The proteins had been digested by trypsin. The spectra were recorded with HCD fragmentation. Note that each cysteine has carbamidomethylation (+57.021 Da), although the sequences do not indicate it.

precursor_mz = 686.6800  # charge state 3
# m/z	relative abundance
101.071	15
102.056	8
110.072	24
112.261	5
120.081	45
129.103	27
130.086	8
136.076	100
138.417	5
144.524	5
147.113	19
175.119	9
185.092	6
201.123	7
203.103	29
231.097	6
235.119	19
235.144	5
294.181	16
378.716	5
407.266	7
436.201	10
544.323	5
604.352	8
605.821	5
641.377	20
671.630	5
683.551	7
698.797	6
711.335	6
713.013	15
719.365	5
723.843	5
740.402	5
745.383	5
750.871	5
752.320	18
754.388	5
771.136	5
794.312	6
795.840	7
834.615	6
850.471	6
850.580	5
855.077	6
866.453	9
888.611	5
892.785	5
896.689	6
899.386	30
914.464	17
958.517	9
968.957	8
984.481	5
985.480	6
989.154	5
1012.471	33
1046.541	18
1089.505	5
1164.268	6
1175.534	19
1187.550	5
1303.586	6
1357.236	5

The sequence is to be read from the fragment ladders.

The neutral mass is 2057.018 Da for the 3+ precursor at m/z 686.6800.

y ladder (C-terminus first), start = water + proton (19.018):
y1 147.113: +128.095 = K
y2 294.181: +147.068 = F
y3 407.266: +113.085 = L/I
y4 544.323: +137.057 = H
y5 641.377: +97.054 = P
y ion 1046.541: +405.164 = residues not identified by this step
Step from the last y ion to MH+: 1011.48 = residues not identified by this step

b ladder as read from the N-terminus, with a proton (1.007) as the base:
b2 231.097: +230.090 = a gap that may be E + T, or M + V (this step gives no order)
b ion 752.320: +521.223 = residues not identified by this step
b ion 899.386: +147.066 = F
b ion 1012.471: +113.085 = L/I
b ion 1175.534: +163.063 = Y
b ion 1303.586: +128.052 = Q

Given the precursor mass, the b ion at 1303.586 and the y ion at 641.377 break bonds that are 114.07 apart: N

Sequence with mass gaps: [230.090][521.223]FLYQNPHLFK. Read L as L or I.

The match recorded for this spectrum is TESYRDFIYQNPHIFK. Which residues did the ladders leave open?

TE weighs 230.090, for the gap of 230.090.
SYRD weighs 521.223, for the gap of 521.223.
Whole peptide: calculated 2057.001 Da, measured 2057.018.

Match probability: 0.99
Peak assignments:
136.076  immonium Y
120.081  immonium F
1012.471  b8
899.386  b7
203.103  a2
129.103  y1-H2O
110.072  immonium H
641.377  y5
235.119  internal-PH
1175.534  b9
147.113  y1
1046.541  y8
752.320  b6
914.464  y14 2+
294.181  y2
101.071  immonium Q
866.453  y7-NH3
102.056  immonium E
130.086  y1-NH3
407.266  y3
231.097  b2
1303.586  b10
544.323  y4
984.481  a8